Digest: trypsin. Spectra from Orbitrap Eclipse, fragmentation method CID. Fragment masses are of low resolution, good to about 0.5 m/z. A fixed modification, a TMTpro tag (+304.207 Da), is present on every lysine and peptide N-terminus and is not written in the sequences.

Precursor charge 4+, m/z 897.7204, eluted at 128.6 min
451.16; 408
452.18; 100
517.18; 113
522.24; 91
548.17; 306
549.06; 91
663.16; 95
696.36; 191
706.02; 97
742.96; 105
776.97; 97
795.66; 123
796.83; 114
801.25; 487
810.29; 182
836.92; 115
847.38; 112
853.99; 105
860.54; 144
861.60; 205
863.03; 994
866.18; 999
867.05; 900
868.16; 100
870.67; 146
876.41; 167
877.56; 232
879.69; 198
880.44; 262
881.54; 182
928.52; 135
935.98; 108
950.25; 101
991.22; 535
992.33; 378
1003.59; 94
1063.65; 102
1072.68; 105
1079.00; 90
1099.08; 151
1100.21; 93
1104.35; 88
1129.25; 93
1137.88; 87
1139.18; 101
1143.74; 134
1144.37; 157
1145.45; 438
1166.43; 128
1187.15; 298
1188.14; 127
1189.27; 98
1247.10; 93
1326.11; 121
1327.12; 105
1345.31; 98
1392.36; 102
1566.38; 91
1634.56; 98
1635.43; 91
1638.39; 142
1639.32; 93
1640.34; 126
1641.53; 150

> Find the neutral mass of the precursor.
3586.852 Da, i.e. (m/z − 1.00728) × 4.

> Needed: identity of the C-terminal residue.
K (lysine).

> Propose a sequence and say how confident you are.
LEDDVDPNETTGQHLKPAEFYEK
ID confidence: 99%

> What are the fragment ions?
m/z 451.16: y1
m/z 452.18: y1 isotope
m/z 795.66: b12++
m/z 801.25: b16+++
m/z 810.29: y8++
m/z 876.41: b5
m/z 928.52: b14++
m/z 991.22: b6
m/z 992.33: b6 isotope
m/z 1003.59: b21+++
m/z 1129.25: y14++

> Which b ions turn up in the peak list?
b5, b6, b12, b14, b16 and b21.

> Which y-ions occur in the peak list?
y1, y8 and y14.